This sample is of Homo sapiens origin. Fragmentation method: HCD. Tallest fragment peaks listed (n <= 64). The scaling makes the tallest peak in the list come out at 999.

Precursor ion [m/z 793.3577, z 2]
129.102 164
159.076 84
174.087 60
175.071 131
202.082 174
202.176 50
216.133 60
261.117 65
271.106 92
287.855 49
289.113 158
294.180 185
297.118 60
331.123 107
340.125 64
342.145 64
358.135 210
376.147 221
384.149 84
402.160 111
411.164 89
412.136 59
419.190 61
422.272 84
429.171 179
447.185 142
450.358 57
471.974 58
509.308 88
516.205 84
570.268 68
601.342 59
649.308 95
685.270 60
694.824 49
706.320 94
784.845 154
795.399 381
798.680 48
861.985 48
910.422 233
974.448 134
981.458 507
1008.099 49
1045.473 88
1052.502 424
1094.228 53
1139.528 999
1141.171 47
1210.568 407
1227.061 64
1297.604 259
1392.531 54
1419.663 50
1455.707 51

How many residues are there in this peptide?
Residues: 16.

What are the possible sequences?
SSNSASAAN[+0.9840]GNDSKKF
Reliability: confident
Alternatives: none found

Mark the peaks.
159.076 is SA internal, 174.087 is SN-CO internal, 175.071 is b2, 202.082 is SN internal, 216.133 is SK internal, 261.117 is a3, 271.106 is b3-H2O, 289.113 is b3, 294.180 is y2, 358.135 is b4-H2O, 376.147 is b4, 419.190 is a5, 422.272 is y3, 429.171 is b5-H2O, 447.185 is b5, 509.308 is y4, 516.205 is b6-H2O, 570.268 is y11 2+, 649.308 is y13 2+, 706.320 is y14 2+, 784.845 is parent-NH3 2+, 795.399 is y7, 910.422 is y8, 981.458 is y9, 1052.502 is y10, 1139.528 is y11, 1210.568 is y12, 1297.604 is y13

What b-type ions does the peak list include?
b2, b3, b4 and b5.

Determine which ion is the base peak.
The ion y11 accounts for m/z 1139.528: the last 11 residues (SAANGNDSKKF), charge 1+.

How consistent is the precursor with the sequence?
A theoretical m/z of 793.3581 puts the error at -0.5 ppm.

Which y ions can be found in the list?
y2, y3, y4, y7, y8, y9, y10, y11, y12, y13 and y14.